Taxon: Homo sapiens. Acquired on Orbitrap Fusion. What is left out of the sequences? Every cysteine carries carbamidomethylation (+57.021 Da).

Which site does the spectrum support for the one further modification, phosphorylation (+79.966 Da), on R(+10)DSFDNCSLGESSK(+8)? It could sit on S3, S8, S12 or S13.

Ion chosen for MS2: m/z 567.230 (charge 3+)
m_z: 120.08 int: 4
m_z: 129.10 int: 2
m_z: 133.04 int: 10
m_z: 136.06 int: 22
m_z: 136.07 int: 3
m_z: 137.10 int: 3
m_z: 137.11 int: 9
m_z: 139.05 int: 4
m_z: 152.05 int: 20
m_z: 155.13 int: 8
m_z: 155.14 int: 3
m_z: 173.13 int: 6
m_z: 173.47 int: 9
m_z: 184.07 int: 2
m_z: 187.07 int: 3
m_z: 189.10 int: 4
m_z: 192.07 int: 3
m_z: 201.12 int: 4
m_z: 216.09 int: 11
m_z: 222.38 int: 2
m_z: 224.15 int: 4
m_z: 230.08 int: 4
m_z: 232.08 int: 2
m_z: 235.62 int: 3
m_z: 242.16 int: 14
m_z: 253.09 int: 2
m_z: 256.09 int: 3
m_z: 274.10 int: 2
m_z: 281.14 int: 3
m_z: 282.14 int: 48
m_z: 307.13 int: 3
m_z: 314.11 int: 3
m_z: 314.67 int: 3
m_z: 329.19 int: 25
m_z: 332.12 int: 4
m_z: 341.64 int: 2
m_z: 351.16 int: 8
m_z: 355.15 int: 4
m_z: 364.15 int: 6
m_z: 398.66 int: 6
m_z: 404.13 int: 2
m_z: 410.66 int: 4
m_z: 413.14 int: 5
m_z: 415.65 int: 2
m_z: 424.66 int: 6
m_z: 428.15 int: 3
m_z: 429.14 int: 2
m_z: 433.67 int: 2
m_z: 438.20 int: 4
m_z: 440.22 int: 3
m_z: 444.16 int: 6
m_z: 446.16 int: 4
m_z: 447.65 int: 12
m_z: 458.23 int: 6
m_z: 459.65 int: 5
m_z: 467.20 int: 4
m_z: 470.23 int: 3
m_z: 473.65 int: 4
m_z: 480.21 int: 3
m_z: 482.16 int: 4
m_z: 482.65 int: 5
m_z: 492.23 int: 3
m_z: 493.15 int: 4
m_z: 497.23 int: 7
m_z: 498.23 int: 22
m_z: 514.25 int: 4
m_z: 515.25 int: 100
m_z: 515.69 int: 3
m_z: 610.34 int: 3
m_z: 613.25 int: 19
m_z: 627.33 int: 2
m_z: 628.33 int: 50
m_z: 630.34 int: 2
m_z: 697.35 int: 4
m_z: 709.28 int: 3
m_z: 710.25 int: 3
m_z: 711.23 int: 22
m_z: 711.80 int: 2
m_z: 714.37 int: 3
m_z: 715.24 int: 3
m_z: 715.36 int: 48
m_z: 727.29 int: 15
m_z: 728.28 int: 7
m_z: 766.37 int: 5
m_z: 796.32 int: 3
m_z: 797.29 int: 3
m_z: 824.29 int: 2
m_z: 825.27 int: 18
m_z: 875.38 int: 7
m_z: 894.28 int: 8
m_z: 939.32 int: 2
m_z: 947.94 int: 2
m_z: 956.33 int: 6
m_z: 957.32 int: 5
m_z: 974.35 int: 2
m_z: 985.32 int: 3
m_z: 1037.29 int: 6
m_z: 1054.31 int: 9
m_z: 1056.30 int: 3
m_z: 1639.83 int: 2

The site is S3, and the peptide is written R(+10)DS(ph)FDNCSLGESSK(+8). It is S3, and not S8, that fits b5 at 711.23, y7 at 715.36 and b6 at 825.27. Ion(s) y5 at 515.25, y6 at 628.33 and y7 at 715.36: match for S3, no match for S12. The site that agrees with y5 at 515.25, y6 at 628.33 and y7 at 715.36 is S3 and not S13.

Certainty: 0.99
Peak identities: 120.08 = imm F, 133.04 = imm C(cam), 137.11 = y1-H2O, 155.13 = y1, 173.13 = int SL-CO, 187.07 = int GE, 201.12 = int SL, 224.15 = y2-H2O, 230.08 = int DN, 242.16 = y2, 256.09 = int GES-H2O, 274.10 = int GES, 282.14 = b2, 307.13 = b5-H3PO4++, 314.67 = y6++, 329.19 = y3, 351.16 = b3-H3PO4, 364.15 = b6-H3PO4++, 404.13 = b6-H2O++, 413.14 = b6++, 438.20 = y8++, 440.22 = y4-H2O, 444.16 = b7-H3PO4++, 458.23 = y4, 493.15 = b7++, 497.23 = y5-H2O, 498.23 = b4-H3PO4, 515.25 = y5, 613.25 = b5-H3PO4, 628.33 = y6, 697.35 = y7-H2O, 711.23 = b5, 715.36 = y7, 727.29 = b6-H3PO4, 825.27 = b6, 875.38 = y8, 974.35 = b8-H3PO4, 1054.31 = b8-H2O